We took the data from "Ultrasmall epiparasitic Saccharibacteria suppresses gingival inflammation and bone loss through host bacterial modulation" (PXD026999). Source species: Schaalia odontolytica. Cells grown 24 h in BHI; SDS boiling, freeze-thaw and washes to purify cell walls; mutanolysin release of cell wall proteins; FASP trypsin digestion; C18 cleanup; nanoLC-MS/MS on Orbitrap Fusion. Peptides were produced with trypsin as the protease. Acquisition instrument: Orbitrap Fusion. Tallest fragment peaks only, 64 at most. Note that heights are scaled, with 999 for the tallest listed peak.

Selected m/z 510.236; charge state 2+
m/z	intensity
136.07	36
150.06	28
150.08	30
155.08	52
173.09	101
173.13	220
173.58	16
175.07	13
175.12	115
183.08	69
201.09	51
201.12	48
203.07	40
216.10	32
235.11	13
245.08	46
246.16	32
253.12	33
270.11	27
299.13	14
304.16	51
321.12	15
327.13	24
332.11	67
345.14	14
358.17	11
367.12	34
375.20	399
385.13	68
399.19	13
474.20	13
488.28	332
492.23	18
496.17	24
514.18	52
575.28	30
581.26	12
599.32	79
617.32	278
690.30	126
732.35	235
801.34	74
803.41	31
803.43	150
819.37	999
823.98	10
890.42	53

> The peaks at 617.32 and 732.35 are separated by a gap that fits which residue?
Taking the difference yields 115.03, in agreement with aspartate (D), residue mass 115.03.

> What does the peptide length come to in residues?
Residues: 9.

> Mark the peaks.
- 175.12: y1 +R
- 304.16: y2 +E
- 375.20: y3 +A
- 488.28: y4 +I
- 617.32: y5 +E
- 732.35: y6 +D
- 890.42: y8 +AS
- 201.09: b2 +EA
- 358.17: y3-17
- 599.32: y5-18
- 183.08: b2-18
- 270.11: b3-18
- 385.13: b4-18
- 514.18: b5-18
- 173.09: a2
- 175.07: internal SD-28
- 203.07: internal SD
- 245.08: internal DE
- 332.11: internal SDE

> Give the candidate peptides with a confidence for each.
EASDEIAER (prob. 99%)

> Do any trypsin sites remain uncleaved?
There are none.

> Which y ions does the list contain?
y1, y2, y3, y4, y5, y6 and y8.

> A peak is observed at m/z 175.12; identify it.
The peak at m/z 175.12 is assigned to y1, which represents the last residue (R), charge 1+.

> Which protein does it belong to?
DNA starvation/stationary phase protection protein (APY09_03800, A0A0V8RZJ2), residues 60 to 68.